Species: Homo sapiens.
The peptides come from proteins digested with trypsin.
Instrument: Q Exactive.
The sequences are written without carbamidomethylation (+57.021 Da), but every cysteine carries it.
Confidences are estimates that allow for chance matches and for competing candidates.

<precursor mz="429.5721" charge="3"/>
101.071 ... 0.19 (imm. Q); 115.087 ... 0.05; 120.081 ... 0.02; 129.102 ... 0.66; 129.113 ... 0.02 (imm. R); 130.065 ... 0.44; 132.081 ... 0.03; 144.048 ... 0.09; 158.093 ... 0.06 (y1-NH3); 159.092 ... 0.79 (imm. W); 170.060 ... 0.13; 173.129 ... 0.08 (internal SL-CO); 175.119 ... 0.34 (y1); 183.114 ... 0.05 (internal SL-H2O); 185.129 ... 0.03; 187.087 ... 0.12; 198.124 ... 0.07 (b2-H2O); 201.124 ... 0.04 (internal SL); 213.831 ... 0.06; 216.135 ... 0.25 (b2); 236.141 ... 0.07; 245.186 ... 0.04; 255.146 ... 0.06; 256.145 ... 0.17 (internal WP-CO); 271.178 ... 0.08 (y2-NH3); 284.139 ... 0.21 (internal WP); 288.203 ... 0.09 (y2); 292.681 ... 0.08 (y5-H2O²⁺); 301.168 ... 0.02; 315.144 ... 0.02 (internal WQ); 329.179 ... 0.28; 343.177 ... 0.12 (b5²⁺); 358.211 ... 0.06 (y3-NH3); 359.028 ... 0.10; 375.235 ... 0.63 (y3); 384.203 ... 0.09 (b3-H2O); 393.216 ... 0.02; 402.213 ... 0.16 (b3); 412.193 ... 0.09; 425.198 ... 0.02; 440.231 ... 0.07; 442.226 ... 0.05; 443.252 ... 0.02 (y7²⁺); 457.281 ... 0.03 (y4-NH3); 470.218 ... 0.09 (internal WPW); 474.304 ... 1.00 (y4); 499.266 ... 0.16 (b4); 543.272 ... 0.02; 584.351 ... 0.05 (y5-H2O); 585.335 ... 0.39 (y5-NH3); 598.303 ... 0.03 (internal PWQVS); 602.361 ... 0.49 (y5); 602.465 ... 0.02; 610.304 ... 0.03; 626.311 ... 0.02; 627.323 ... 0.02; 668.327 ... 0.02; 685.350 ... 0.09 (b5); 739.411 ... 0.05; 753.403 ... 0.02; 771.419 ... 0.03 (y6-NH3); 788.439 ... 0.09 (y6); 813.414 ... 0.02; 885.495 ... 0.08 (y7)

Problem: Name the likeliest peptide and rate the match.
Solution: SKWPWQVSLR (prob. 98%)

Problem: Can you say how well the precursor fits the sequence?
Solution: The calculated value is m/z 429.5717, and the resulting error is +1.0 ppm.

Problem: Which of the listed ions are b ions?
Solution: b2, b3, b4 and b5.